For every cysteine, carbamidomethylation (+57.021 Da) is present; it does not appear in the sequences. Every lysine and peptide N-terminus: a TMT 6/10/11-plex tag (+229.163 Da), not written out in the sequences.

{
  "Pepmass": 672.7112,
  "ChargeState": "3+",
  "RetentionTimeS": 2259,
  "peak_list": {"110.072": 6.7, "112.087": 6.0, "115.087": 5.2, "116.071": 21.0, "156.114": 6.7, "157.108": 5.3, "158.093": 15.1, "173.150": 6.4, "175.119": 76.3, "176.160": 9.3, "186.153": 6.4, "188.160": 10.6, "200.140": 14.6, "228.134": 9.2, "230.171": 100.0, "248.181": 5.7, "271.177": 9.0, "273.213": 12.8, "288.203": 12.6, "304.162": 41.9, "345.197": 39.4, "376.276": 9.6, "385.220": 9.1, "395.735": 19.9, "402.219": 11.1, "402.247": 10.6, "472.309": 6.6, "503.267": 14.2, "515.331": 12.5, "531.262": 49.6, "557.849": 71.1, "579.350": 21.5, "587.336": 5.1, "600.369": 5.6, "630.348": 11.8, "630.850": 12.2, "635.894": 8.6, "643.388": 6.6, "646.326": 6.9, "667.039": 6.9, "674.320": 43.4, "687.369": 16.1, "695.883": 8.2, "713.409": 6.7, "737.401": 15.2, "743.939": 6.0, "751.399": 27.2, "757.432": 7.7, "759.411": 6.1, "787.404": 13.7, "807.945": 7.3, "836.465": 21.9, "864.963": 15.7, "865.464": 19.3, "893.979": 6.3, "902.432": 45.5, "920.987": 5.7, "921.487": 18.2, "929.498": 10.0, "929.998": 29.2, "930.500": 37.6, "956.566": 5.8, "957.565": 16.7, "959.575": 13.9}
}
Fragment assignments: 112.087 immonium R-NH3; 157.108 y1-H2O+; 158.093 y1-NH3+; 175.119 y1+; 200.140 int(IN-CO); 228.134 int(IN); 230.171 whole tag; 271.177 y2-NH3+; 288.203 y2+; 345.197 b1+; 385.220 y3-NH3+; 402.219 b2+; 402.247 y3+; 472.309 int(KN); 503.267 a3+; 515.331 y4+; 531.262 b3+; 557.849 y7++; 587.336 int(DKN); 600.369 int(KNQ); 630.348 b7++; 630.850 b7++ M+1; 643.388 y5+; 646.326 a4+; 667.039 prec-NH3+++; 674.320 b4+; 687.369 b8++; 751.399 b9++; 757.432 y6+; 759.411 a5+; 787.404 b5+; 807.945 b10++; 836.465 y12++; 864.963 b11++; 865.464 b11++ M+1; 902.432 b6+
Possible sequences:
* DGEE[+14.0157]IDKNQINIR (0.90)
Calculated monoisotopic mass: 2015.1053 Da; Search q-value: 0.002; Taxon: Mus musculus; Order not shown by the fragments: none

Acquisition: Taxon: Mus musculus. The sample: strain: C57BL/6 background; material: tibialis anterior muscle; health: mixed: healthy and Duchenne muscular dystrophy models; time: 16 weeks of age; multiplexed genotypes: wild type, mdx, mdx52 (3 mice each); fraction: IEF fraction 46. Proteins were subjected to digestion with trypsin. The mass spectrometer used was Q Exactive, with HCD as the fragmentation method.